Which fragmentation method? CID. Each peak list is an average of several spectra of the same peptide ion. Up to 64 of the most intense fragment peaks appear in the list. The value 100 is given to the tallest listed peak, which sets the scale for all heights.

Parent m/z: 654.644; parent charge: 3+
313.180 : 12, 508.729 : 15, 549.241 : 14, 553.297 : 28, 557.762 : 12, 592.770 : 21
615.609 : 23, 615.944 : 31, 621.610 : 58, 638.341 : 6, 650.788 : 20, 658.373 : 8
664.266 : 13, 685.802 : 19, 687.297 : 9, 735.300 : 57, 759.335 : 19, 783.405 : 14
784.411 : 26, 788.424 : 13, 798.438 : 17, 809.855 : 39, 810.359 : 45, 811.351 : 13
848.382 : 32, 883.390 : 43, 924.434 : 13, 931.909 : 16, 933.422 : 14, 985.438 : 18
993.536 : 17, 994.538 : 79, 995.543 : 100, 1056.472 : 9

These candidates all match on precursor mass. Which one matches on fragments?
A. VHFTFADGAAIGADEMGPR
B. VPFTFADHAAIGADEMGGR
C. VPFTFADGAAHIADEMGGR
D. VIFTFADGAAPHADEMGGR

VPFTFADGAAHIADEMGGR, option C. Count of matched b and y ions: 2 for A, 9 for B, 13 for C and 5 for D.

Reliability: 99%
Peak assignments: y5+ 549.241 | y6+ 664.266 | y7+ 735.300 | y8+ 848.382 | y9+ 985.438 | y10+ 1056.472 | y12++ 592.770 | y14++ 685.802 | y15++ 759.335 | y16++ 809.855 | y17++ 883.390 | y18++ 931.909 | y18+++ 621.610 | b11++ 557.762 | y16++ iso1 810.359